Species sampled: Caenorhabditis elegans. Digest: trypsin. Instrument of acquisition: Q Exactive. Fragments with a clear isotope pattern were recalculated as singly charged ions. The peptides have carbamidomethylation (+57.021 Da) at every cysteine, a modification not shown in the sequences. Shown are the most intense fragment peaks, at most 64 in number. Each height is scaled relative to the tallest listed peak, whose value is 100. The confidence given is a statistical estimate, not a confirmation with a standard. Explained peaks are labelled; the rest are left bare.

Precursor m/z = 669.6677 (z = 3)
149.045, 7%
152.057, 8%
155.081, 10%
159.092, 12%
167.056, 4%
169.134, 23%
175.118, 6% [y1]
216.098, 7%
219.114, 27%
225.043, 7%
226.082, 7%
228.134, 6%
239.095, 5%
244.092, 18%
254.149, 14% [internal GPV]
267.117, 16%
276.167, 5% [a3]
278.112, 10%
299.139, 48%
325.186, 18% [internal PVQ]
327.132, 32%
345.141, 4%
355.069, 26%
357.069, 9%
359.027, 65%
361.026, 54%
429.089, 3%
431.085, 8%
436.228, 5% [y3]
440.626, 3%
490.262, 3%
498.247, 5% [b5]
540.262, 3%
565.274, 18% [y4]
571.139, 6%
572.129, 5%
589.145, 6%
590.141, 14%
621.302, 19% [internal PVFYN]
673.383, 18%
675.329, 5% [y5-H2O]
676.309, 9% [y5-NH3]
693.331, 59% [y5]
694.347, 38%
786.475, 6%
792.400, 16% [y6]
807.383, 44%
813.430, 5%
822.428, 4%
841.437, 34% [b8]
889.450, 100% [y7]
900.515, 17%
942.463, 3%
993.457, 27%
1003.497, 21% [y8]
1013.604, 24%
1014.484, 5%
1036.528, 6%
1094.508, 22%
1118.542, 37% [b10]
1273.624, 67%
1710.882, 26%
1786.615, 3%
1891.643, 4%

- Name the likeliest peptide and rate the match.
  VGFHGPVFYNPVQEFNR
Reliability: 99%

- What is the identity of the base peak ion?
  For m/z 889.450, the assignment is y7: the last 7 residues (PVQEFNR), charge 1+.